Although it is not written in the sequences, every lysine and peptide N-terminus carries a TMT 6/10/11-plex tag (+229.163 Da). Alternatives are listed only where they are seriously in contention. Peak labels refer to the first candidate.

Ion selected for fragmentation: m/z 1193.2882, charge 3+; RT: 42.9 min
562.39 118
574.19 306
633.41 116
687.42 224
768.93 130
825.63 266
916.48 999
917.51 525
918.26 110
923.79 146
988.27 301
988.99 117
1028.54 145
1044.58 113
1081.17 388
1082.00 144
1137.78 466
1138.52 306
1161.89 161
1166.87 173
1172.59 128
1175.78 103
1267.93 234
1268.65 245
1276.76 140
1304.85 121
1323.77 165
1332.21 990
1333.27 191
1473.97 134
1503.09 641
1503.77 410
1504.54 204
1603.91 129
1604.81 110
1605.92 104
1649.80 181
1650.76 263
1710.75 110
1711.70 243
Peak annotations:
562.39,y2
633.41,y3
916.48,y6
1044.58,y7
1304.85,y9
1603.91,y12
1473.97,y24++
1503.09,y25++
574.19,b3
687.42,b11++
768.93,b12++
1649.80,b13
825.63,b13++
923.79,b15++
1081.17,b18++
1137.78,b19++
1267.93,b21++
988.27,b16++ or b8
917.51,y6 iso1
1604.81,y12 iso1
Match: TQDGTAQGNRDYIPVEGELLFQPGEAWK [near certain, 99%]
Modifications: only the fixed ones | Formula: C154[13C]8H247N39[15N]2O50 | Calculated monoisotopic mass: 3576.8255 Da | Error: +4.8 ppm | Intensity explained: 56% | Bond coverage: 13 of 27 | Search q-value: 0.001 | From protein: Integrin beta-4 (ITGB4, P16144) | Protein positions: 1028-1055 | Observed mass: 3576.843 Da

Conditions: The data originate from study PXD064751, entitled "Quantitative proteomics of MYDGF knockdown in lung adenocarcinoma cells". The sample is from Homo sapiens. Cleavage enzyme: trypsin. The fragmentation method was CID, and the measurements were made on Orbitrap Fusion Lumos. Fragments were measured at unit resolution, so match them within 0.5 m/z.